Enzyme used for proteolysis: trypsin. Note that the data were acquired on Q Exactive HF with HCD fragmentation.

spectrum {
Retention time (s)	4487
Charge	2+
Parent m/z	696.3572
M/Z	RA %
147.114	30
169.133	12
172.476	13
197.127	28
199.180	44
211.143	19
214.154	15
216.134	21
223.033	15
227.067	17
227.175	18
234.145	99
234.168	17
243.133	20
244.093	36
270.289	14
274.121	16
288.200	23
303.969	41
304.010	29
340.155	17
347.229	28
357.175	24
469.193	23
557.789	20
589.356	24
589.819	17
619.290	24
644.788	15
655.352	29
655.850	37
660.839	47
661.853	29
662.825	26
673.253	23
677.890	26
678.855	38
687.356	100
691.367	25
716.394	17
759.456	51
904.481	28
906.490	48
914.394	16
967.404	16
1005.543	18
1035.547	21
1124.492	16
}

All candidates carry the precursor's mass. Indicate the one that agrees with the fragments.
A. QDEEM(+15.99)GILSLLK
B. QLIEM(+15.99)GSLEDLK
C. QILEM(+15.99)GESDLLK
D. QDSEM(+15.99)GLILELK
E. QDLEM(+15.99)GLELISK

Answer: E, QDLEM(+15.99)GLELISK.

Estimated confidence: 0.99
Fragment assignments: [(147.114, "y1"), (199.180, "int. LI-28"), (216.134, "y2-18"), (227.067, "b2-17"), (227.175, "int. LI"), (234.145, "y2"), (243.133, "int. LE"), (244.093, "b2"), (340.155, "b3-17"), (347.229, "y3"), (357.175, "b3"), (469.193, "b4-17"), (589.356, "y5"), (673.253, "b6-17"), (687.356, "prec-18^2"), (759.456, "y7"), (906.490, "y8"), (914.394, "b8-18"), (1035.547, "y9")]